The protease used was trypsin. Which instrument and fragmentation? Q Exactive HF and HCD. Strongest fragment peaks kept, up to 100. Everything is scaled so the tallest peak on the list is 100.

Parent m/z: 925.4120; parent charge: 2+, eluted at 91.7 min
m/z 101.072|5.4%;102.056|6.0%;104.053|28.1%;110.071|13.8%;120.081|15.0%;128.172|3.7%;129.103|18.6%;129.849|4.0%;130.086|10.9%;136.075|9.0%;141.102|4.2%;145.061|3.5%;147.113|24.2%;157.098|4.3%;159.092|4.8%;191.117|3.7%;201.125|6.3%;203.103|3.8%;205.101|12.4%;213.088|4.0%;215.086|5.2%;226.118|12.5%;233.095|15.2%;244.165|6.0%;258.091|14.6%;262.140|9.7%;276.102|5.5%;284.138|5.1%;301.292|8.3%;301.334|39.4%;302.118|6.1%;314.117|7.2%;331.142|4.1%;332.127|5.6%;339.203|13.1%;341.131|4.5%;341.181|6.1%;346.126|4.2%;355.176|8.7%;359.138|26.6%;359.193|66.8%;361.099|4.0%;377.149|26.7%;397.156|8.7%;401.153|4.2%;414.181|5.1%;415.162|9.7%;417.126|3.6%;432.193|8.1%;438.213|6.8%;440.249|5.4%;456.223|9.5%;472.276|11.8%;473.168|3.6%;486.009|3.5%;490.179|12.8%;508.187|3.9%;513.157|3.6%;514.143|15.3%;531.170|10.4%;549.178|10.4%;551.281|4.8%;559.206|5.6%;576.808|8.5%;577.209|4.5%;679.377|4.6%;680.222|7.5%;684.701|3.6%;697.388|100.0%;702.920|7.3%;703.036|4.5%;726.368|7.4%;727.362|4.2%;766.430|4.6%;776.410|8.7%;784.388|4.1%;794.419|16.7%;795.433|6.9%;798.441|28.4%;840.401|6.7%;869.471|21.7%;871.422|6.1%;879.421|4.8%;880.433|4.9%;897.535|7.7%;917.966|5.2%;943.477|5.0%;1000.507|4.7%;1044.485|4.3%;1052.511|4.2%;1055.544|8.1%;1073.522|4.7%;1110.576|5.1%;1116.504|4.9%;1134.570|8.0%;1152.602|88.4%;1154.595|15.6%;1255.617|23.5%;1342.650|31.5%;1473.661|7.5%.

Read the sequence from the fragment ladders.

For precursor m/z 925.4120 and charge 2+: neutral mass 1848.809 Da.

y series, C-terminal residue first, counted from water plus a proton (19.018):
y1 147.113: +128.095 = K
y2 262.140: +115.027 = D
y3 359.193: +97.053 = P
y4 472.276: +113.083 = L/I
y6 697.388: +225.112 = a gap consistent with P + Q
y7 798.441: +101.053 = T
y8 869.471: +71.030 = A
y9 1055.544: +186.073 = W
y10 1152.602: +97.058 = P
y11 1255.617: +103.015 = C
y12 1342.650: +87.033 = S
Gap from the last y ion to MH+: 507.17 = a gap, left open

b series from the N-terminal end, starting value H+ (1.007):
b2 145.061: +144.054 = a gap consistent with G + S
b3 276.102: +131.041 = M
b4 377.149: +101.047 = T
b5 508.187: +131.038 = M

These singly charged ions give only part of the sequence: <144.054>MTMSCPWAT<225.112>LPDK. I and L are not distinguished.

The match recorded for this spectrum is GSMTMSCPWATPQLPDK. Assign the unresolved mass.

- GS: calculated 144.053, observed 144.054
- PQ: calculated 225.111, observed 225.112
Its calculated mass is 1848.821 Da, and the precursor gives 1848.809.

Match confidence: 90%
Ion assignments:
* 147.113 = y1
* 262.140 = y2
* 359.193 = y3
* 472.276 = y4
* 697.388 = y6
* 798.441 = y7
* 869.471 = y8
* 1055.544 = y9
* 1152.602 = y10
* 576.808 = y10 2+
* 1255.617 = y11
* 1342.650 = y12
* 145.061 = b2
* 276.102 = b3
* 377.149 = b4
* 508.187 = b5
* 129.103 = y1-H2O
* 130.086 = y1-NH3
* 341.181 = y3-H2O
* 679.377 = y6-H2O
* 258.091 = b3-H2O
* 359.138 = b4-H2O
* 490.179 = b5-H2O
* 577.209 = b6-H2O
* 680.222 = b7-H2O
* 205.101 = int MT-CO
* 213.088 = int PD
* 215.086 = int MT-H2O
* 226.118 = int PQ
* 233.095 = int MT
* 284.138 = int PW
* 339.203 = int PQL
* 355.176 = int PWA
* 440.249 = int TPQL
* 456.223 = int PWAT
* 551.281 = int PQLPD
* 101.072 = imm(Q)
* 104.053 = imm(M)
* 159.092 = imm(W)